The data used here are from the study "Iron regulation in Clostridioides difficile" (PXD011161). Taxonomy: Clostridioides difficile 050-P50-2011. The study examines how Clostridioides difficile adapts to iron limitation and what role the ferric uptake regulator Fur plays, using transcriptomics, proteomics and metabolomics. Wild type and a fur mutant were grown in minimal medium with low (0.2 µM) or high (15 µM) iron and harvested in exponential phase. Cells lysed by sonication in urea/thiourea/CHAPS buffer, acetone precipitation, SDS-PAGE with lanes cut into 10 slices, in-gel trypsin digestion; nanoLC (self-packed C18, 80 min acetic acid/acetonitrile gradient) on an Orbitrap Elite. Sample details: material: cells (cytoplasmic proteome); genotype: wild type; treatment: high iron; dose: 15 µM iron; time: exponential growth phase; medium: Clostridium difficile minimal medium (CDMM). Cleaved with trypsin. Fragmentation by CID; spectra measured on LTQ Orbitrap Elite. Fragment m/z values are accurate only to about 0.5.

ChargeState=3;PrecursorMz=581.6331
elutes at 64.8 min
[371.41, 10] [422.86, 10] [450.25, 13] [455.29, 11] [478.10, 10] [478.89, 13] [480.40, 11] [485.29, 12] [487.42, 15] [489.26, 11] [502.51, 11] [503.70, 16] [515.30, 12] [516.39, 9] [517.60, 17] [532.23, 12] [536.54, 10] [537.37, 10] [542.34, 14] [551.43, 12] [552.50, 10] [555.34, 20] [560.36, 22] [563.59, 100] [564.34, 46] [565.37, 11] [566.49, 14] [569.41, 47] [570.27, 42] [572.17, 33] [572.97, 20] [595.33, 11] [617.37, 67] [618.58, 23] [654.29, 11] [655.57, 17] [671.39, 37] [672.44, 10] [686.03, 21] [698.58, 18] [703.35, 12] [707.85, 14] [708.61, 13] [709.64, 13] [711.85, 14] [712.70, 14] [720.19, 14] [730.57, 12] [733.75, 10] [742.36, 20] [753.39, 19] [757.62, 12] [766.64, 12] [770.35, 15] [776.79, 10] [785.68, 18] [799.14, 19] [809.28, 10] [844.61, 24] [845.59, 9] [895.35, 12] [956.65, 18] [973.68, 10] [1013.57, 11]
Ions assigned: {"563.59": "b10++", "617.37": "y5", "671.39": "b6", "844.61": "y7", "686.03": "b12++", "799.14": "b14++", "770.35": "b7", "487.42": "y8++", "450.25": "b8++", "485.29": "b4", "730.57": "y6", "502.51": "y4", "1013.57": "b9", "973.68": "y8", "422.86": "y7++", "672.44": "b6 isotope", "845.59": "y7 isotope"}
Best candidate: IENQEGVENLDEILK
Confidence in the match: very high
Modified residues: none | Calculated monoisotopic mass: 1741.8734 Da | Mass error: +2.3 ppm | Cleavages seen: 9 of 14 | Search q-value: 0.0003 | From protein: Pyruvate kinase (pyk, A0AB74R186) | Protein positions: 223-237 | Measured neutral mass: 1741.877 Da | Residues whose order the peaks leave open: I1-Q4, E5-G6